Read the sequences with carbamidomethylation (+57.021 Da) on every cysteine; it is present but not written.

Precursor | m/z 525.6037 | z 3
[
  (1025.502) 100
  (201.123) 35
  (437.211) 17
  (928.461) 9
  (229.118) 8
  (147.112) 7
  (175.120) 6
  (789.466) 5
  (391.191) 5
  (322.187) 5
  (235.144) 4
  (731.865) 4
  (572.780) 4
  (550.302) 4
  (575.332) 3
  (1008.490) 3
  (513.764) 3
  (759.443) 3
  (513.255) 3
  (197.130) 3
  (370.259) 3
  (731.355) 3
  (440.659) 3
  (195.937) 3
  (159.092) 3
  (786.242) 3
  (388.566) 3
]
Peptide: IDAIHPGYGFLSER, 0.90
Molecular formula: C72H107N19O21
Theoretical neutral mass: 1573.7889 Da
Share of listed intensity explained: 81%
Cleavages seen: 6 of 13
Protein's organism: Caenorhabditis elegans
Measured neutral mass: 1573.789 Da
Residues the ladder does not order: A3-H5, G7-L11, S12-E13
Explained peaks:
ion	m/z
y1	175.120
y3	391.191
y8	928.461
y9	1025.502
y9++	513.255
y13++	731.355
b2	229.118
b5	550.302
y9-NH3	1008.490
y10-H2O++	572.780
a2	201.123
int. AIH	322.187
int. DAIH	437.211

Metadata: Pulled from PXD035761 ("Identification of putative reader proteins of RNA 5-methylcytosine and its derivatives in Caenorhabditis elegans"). The biological source of the sample is Caenorhabditis elegans. Recorded for this sample: material: whole worm lysate, RNA bait pulldown; time: gravid adult; medium: NGM plates with E. coli HB101. Digestion protease: trypsin. Instrument | Q Exactive. Multiply charged fragments may be listed at their singly charged m/z, since the data were charge-deconvoluted.